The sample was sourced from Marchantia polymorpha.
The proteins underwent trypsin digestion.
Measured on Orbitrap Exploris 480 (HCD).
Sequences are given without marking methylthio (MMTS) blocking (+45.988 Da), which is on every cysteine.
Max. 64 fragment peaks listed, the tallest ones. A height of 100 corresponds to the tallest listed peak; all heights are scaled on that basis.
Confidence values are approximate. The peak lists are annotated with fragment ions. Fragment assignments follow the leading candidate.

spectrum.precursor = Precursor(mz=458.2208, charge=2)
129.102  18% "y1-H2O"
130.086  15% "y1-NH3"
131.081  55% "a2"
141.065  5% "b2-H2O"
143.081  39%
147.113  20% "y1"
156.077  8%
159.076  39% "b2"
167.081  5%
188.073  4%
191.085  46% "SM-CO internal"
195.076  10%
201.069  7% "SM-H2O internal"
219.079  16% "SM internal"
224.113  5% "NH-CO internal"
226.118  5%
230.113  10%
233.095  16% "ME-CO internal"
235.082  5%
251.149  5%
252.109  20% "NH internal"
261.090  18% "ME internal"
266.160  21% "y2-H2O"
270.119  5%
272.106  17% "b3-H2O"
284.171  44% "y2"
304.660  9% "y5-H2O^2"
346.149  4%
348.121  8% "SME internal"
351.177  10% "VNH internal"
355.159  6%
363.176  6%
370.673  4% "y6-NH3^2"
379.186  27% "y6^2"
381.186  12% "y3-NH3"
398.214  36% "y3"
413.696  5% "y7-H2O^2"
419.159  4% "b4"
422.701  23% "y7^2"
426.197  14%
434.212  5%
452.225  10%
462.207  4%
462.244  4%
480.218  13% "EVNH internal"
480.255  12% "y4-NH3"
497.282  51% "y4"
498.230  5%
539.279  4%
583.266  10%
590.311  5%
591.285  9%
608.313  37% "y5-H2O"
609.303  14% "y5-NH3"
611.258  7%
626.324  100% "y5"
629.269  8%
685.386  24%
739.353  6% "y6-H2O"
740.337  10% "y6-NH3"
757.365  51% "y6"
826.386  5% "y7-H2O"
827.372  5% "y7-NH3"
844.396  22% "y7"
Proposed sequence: ASMEVNHK
P(correct): 99%
Theoretical neutral mass: 914.4280 Da
Precursor error: -1.0 ppm
Explained intensity: 79%
Backbone bonds with an ion: 7 of 7
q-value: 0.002
Measured neutral mass: 914.427 Da